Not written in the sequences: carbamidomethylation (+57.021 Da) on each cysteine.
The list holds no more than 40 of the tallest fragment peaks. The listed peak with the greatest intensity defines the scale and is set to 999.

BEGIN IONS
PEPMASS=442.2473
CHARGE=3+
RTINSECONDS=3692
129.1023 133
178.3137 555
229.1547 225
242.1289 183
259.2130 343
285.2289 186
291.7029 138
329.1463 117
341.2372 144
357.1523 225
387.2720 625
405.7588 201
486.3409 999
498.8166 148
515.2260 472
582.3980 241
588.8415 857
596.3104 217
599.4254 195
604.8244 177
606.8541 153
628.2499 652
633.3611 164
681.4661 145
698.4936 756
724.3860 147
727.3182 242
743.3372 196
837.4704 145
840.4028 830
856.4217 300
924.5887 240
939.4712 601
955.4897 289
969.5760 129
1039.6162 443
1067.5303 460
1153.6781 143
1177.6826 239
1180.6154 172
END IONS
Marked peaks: y4 = 515.2260; y6 = 743.3372; y7 = 856.4217; y8 = 955.4897; z5 = 628.2499; z6 = 727.3182; z7 = 840.4028; z8 = 939.4712; z9 = 1067.5303; z10 = 1180.6154; b5 = 582.3980; b5++ = 291.7029; b6 = 681.4661; b6++ = 341.2372; b7++ = 405.7588; c2 = 259.2130; c3 = 387.2720; c4 = 486.3409; c5 = 599.4254; c6 = 698.4936; c8 = 924.5887; c9 = 1039.6162; c10++ = 588.8415
First choice: KIQVLVEPDHF [0.99]
Modified residues: none; Elemental formula: C62H97N15O17; Calculated monoisotopic mass: 1323.7187 Da; Precursor mass error: +1.0 ppm; Explained intensity: 74%; Source protein: Galectin-3 (LGALS3, P17931); Species: Homo sapiens; Precursor neutral mass: 1323.720 Da; Stretches of unproven order: none

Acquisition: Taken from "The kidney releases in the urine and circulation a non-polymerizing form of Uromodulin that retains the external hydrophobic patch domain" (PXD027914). The sample was prepared from Homo sapiens. Sample details: method: Orbitrap Fusion Lumos, chymotrypsin digest, EThcD. Proteins were cut into peptides with chymotrypsin. Dissociation method: EThcD.